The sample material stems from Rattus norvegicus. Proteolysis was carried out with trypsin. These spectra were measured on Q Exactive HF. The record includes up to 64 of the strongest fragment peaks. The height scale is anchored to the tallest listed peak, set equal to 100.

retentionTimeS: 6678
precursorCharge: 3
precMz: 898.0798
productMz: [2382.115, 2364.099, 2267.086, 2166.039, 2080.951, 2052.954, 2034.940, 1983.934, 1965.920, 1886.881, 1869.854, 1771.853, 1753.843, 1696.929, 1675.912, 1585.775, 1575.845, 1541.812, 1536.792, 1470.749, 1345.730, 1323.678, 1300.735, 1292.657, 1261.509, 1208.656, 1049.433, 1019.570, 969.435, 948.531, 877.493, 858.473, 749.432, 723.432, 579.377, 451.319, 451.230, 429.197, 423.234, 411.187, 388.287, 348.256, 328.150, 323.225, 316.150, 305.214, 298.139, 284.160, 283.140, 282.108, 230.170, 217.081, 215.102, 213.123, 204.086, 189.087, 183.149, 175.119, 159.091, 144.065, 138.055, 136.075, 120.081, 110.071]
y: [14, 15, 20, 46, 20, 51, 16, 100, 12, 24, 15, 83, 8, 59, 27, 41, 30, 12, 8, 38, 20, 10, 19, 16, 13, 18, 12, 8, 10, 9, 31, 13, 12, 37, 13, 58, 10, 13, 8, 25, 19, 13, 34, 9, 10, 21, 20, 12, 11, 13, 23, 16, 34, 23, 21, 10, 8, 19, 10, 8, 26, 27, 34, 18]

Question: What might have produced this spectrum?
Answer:
- (ac)-AVDTLS(ph)PDWDFDRVDDGSQK(tmtpro) [90%]

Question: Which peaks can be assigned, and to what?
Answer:
Imm-F: 120.081
Imm-W: 159.091
DT-CO internal: 189.087
b2: 213.123
VD internal: 215.102
DT internal: 217.081
VDT-H2O internal: 298.139
cleaved tag: 305.214
VDT internal: 316.150
b3: 328.150
b4-H2O: 411.187
b4: 429.197
y1: 451.319
y2: 579.377
y4: 723.432
y8: 1208.656
y9: 1323.678
y10: 1470.749
y11: 1585.775
y12-H2O: 1753.843
y12: 1771.853
y13-NH3: 1869.854
y13: 1886.881
y14-H2O: 1965.920
y14: 1983.934
y15-H3PO4: 2052.954
y16-H3PO4: 2166.039
y17-H3PO4: 2267.086
y18-H3PO4: 2382.115
Likely co-fragmented peptide: (tmtpro)-DGK(tmtpro)DYIFEVMDC(cam)SMPLIGEHQVEDR/4 at m/z 898.69, with y1 175.119, y8 969.435, y11 1292.657, b6 1300.735, b9 1675.912